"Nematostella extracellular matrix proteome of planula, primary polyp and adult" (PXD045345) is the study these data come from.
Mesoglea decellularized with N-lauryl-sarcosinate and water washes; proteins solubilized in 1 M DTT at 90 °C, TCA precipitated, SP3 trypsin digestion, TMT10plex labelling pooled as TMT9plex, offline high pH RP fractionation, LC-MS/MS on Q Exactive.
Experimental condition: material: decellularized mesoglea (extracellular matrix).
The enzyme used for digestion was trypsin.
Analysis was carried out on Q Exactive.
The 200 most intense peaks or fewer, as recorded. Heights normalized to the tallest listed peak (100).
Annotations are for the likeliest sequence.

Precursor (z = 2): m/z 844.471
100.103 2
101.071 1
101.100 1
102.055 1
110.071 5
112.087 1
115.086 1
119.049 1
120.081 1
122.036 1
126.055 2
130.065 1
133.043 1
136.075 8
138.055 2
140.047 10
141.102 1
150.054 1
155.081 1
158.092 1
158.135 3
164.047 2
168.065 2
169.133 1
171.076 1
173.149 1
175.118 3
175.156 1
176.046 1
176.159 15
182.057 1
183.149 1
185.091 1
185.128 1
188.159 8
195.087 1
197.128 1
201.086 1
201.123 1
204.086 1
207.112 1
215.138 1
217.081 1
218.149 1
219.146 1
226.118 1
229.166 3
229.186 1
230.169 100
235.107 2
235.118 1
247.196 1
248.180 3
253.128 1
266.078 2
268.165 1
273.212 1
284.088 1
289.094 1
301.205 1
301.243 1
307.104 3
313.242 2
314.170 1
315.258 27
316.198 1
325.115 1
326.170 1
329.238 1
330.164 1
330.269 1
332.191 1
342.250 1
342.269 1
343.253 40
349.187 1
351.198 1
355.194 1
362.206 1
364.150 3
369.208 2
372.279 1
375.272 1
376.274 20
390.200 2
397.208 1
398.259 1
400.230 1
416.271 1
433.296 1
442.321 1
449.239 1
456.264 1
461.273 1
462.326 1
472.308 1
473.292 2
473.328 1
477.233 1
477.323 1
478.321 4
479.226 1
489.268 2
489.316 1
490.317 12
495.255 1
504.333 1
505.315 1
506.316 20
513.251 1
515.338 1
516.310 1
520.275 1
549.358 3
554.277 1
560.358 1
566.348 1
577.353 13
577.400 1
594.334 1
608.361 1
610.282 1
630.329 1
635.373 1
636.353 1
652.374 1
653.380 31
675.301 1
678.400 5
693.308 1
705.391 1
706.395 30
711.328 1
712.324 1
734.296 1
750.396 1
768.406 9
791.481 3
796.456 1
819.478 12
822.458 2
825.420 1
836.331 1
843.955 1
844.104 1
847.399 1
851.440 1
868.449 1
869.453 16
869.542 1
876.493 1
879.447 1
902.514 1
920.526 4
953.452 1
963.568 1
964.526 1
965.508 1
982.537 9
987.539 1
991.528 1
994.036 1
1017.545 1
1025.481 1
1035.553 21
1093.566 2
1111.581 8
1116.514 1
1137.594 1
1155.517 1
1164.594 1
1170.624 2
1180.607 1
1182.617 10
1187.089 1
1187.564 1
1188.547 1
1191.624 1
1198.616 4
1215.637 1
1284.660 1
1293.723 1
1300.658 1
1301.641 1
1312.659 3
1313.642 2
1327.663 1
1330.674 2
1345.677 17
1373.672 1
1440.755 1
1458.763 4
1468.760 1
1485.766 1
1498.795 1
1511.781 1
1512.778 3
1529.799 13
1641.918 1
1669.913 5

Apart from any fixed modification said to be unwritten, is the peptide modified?
Yes. On the peptide: a TMT 6/10/11-plex tag on the N-terminus and a TMT 6/10/11-plex tag on K10.

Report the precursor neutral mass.
M = (m/z − 1.00728) × 2 = 1686.927 Da.

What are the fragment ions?
376.27 y1+, 490.32 y2+, 653.38 y3+, 768.41 y4+, 869.45 y5+, 982.54 y6+, 1111.58 y7+, 1182.62 y8+, 1345.68 y9+, 343.25 b1+, 506.32 b2+, 577.35 b3+, 706.40 b4+, 819.48 b5+, 920.53 b6+, 1035.55 b7+, 1198.62 b8+, 1312.66 b9+, 472.31 y2-H2O+, 473.29 y2-NH3+, 635.37 y3-H2O+, 636.35 y3-NH3+, 750.40 y4-H2O+, 851.44 y5-H2O+, 964.53 y6-H2O+, 965.51 y6-NH3+, 1093.57 y7-H2O+, 1327.66 y9-H2O+, 902.51 b6-H2O+, 1017.55 b7-H2O+, 1180.61 b8-H2O+, 315.26 a1+, 478.32 a2+, 549.36 a3+, 678.40 a4+, 791.48 a5+, 1170.62 a8+, 1284.66 a9+, 197.13 int IT-H2O, 201.09 int AE, 207.11 int YA-CO, 215.14 int IT, 217.08 int TD, 235.11 int YA, 314.17 int AEI, 330.16 int ITD, 364.15 int YAE, 477.23 int YAEI, 102.06 Imm-E, 136.08 Imm-Y, 230.17 cleaved tag

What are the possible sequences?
{"[TMT6plex]-IYAEITDYNK[TMT6plex]": "confident"}

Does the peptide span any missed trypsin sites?
It has none.